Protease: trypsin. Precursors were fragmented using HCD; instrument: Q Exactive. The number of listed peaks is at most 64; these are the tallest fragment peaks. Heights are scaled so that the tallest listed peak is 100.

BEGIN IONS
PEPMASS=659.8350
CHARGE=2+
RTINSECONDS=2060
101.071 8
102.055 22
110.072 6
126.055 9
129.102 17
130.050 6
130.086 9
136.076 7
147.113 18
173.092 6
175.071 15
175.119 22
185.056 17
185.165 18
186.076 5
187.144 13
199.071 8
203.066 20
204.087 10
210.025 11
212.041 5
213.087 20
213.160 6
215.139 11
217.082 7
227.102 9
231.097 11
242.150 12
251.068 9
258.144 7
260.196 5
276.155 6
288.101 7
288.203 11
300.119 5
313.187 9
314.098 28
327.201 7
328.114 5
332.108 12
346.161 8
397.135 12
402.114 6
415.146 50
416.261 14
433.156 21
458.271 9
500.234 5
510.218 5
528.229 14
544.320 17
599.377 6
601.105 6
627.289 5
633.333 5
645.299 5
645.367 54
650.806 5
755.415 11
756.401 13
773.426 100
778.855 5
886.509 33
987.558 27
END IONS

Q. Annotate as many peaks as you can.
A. y6 = 773.426; y5 = 645.367; b4-H2O = 415.146; y7 = 886.509; b3-H2O = 314.098; y8 = 987.558; y1 = 175.119; imm. E = 102.055; b4 = 433.156; b2 = 203.066; int(ET-H2O) = 213.087; y4 = 544.320; b2-H2O = 185.056; a2 = 175.071; b5-H2O = 528.229; y3 = 416.261; y6-NH3 = 756.401; int(TI-CO) = 187.144; b3 = 332.108; int(IQ) = 242.150; int(ET) = 231.097; y2 = 288.203; int(TI) = 215.139; y6-H2O = 755.415; imm. Q = 101.071; int(SE-H2O) = 199.071; int(SE) = 217.082

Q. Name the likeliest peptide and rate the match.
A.
1. DSETIQTQQLR (99%)